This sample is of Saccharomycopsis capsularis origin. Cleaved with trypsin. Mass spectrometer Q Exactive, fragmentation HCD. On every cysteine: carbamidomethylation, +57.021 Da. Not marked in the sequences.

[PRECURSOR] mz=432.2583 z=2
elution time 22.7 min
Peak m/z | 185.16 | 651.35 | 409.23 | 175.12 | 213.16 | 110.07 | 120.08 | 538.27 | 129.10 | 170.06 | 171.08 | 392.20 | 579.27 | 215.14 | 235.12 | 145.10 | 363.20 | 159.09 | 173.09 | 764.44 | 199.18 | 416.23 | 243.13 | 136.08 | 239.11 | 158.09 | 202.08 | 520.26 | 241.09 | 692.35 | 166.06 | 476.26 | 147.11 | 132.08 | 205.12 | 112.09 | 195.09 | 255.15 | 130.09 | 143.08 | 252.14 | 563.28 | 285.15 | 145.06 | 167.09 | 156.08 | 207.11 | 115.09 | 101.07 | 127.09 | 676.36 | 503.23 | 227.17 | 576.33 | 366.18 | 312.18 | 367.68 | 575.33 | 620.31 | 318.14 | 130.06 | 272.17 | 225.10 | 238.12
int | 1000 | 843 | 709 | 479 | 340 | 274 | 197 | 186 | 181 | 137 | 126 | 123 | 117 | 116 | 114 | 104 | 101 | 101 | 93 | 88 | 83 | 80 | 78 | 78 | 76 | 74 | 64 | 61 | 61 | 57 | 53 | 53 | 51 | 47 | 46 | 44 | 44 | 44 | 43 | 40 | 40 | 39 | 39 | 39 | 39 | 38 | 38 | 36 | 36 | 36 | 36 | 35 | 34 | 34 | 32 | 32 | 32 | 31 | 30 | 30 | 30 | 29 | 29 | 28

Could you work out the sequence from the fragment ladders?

From precursor m/z 432.2583 and charge 2+, the neutral mass comes to 862.502 Da.

With water plus a proton (19.018) as the starting point, the y ladder from the C-terminus reads:
y1 175.12: +156.10 = R
y2 312.18: +137.06 = H
y3 409.23: +97.05 = P
y4 538.27: +129.04 = E
y5 651.35: +113.08 = L/I
y6 764.44: +113.09 = L/I
From the final y ion to the full peptide (MH+): 99.07 = V

The match is VIIEPHR (calculated mass 862.502 Da). The mass differences alone cannot distinguish L from I.

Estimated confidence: confident, 99%
Peak assignments: {"a2": 185.16, "y5": 651.35, "y3": 409.23, "y1": 175.12, "b2": 213.16, "imm H": 110.07, "y4": 538.27, "y3-NH3": 392.20, "internal IE-CO": 215.14, "internal PH": 235.12, "y6": 764.44, "internal II-CO": 199.18, "internal IE": 243.13, "y1-NH3": 158.09, "y4-H2O": 520.26, "imm R-NH3": 112.09, "internal II": 227.17, "y2": 312.18}